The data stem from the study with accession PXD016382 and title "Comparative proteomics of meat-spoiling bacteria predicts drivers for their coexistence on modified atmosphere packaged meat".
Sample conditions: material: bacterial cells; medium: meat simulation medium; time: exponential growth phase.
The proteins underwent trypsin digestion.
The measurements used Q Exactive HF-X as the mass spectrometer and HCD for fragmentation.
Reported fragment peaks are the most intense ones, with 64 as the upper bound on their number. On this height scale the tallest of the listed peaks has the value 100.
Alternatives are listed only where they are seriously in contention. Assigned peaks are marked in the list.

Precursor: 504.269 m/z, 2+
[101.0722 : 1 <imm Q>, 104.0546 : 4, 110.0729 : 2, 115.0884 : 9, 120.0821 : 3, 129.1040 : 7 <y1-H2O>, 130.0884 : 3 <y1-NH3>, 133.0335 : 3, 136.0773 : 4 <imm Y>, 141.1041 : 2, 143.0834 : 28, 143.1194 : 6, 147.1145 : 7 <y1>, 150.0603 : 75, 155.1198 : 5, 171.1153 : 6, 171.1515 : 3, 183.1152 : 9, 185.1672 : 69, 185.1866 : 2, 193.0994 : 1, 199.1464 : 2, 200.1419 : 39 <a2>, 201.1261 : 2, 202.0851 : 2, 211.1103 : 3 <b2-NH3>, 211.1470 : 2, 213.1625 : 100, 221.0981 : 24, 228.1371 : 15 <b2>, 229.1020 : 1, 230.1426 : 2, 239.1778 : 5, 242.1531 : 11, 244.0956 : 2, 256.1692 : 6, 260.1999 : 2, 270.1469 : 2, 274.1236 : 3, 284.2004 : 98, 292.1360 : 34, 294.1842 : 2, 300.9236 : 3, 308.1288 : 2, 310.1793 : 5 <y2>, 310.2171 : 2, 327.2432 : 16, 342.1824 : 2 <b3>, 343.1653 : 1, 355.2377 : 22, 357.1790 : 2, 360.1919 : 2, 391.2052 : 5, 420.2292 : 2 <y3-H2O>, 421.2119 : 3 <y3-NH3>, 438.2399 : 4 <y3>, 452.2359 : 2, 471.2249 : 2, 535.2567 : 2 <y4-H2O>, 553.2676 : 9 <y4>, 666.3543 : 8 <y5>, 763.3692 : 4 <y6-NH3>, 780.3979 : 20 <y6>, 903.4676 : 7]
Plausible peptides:
* NLNIDQYK (0.99)
Modifications: none; Calculated monoisotopic mass: 1006.5084 Da; Intensity explained: 19%; Cleavages seen: 6 of 7; Order not shown by the fragments: N1-L2